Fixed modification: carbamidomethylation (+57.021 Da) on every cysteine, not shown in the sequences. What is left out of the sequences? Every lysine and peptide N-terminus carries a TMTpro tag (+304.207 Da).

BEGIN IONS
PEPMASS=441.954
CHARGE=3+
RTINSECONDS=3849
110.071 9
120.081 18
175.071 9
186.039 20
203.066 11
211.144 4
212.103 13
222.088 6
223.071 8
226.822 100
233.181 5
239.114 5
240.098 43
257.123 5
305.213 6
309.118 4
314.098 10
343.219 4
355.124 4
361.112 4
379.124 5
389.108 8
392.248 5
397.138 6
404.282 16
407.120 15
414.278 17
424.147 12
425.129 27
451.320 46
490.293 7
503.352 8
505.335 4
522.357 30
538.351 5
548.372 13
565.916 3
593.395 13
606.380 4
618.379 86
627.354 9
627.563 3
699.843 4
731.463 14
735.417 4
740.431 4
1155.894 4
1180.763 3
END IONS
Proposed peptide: VVDLAAK (98%)
Modifications: only the fixed ones | Chemical formula: C48[13C]14H108N10[15N]4O16 | Theoretical neutral mass: 1322.8419 Da | Matched intensity: 34% | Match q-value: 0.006 | Order not shown by the fragments: none
Labelled peaks: 305.213 = tag ion, 404.282 = b1, 451.320 = y1, 503.352 = b2, 505.335 = y2-NH3, 522.357 = y2, 593.395 = y3, 618.379 = b3, 731.463 = b4

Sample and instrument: Proteolysis was carried out with trypsin. Recorded on Orbitrap Fusion Lumos.